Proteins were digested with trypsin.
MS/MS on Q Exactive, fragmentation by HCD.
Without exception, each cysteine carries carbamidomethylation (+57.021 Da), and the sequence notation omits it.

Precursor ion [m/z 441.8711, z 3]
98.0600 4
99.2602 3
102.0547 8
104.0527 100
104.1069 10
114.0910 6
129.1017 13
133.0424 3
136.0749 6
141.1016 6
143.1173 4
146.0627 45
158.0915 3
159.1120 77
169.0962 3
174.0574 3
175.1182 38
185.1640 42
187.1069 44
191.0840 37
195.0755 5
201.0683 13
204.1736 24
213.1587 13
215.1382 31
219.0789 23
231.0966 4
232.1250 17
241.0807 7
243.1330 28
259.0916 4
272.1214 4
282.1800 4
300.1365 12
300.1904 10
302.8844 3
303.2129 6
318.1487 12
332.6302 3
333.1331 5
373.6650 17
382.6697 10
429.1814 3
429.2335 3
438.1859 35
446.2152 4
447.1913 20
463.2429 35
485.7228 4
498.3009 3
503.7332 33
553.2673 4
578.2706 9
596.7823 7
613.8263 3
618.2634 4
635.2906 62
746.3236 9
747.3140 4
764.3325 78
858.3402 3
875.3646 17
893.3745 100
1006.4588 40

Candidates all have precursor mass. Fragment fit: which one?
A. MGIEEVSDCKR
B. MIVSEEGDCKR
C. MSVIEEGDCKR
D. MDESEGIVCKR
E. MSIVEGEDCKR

Answer C: MSVIEEGDCKR. Ion matches (b and y): 6 for A, 12 for B, 16 for C, 5 for D and 12 for E.

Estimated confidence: 99%
Fragment ions:
893.3745 → y7
104.0527 → imm(M)
764.3325 → y6
159.1120 → int. SV-CO
635.2906 → y5
187.1069 → int. SV
185.1640 → int. VI-CO
1006.4588 → y8
175.1182 → y1
191.0840 → a2
438.1859 → y7-H2O²⁺
463.2429 → y3
503.7332 → y8²⁺
215.1382 → int. IE-CO
243.1330 → int. IE
219.0789 → b2
447.1913 → y7²⁺
232.1250 → y3²⁺
875.3646 → y7-H2O
373.6650 → y6-H2O²⁺
201.0683 → b2-H2O
213.1587 → int. VI
300.1365 → b3-H2O
318.1487 → b3
382.6697 → y6²⁺
300.1904 → int. SVI
578.2706 → y4
746.3236 → y6-H2O
102.0547 → imm(E)
596.7823 → y10²⁺
241.0807 → int. EE-H2O
303.2129 → y2
446.2152 → y3-NH3
259.0916 → int. EE
231.0966 → int. EE-CO
282.1800 → int. SVI-H2O
618.2634 → y5-NH3
553.2673 → y9²⁺
429.2335 → int. SVIE
133.0424 → imm(C(cam))
158.0915 → y1-NH3
169.0962 → int. SV-H2O